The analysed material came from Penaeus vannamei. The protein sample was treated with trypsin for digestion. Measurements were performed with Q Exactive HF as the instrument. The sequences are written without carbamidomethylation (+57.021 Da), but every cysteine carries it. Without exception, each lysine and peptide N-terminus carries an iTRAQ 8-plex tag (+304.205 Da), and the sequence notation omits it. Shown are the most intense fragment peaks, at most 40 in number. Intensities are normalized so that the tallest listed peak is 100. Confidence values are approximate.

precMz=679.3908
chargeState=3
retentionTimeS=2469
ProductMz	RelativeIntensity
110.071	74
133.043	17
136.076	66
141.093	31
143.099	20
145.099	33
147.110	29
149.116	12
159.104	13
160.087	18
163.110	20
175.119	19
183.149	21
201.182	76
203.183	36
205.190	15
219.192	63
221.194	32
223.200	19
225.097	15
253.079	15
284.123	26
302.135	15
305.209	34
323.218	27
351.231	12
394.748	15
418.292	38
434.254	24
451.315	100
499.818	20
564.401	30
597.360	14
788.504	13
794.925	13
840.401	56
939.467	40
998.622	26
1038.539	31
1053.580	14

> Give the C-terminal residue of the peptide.
Lysine (K).

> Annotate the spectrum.
451.315 = y1+, 564.401 = y2+, 351.231 = y3++, 788.504 = y4+, 394.748 = y4++, 998.622 = y6+, 499.818 = y6++, 434.254 = b1+, 840.401 = b5+, 939.467 = b6+, 1038.539 = b7+, 284.123 = int(SDV-H2O), 302.135 = int(SDV), 110.071 = H immonium

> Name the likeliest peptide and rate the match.
#1 EGFSDVVPISHIK	high

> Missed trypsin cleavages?
None were missed.

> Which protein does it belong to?
HECT-type E3 ubiquitin transferase (C7M84_018393, A0A3R7M057), residues 302 to 314.

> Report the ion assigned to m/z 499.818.
m/z 499.818: y6++, the last 6 residues (PISHIK), charge 2+.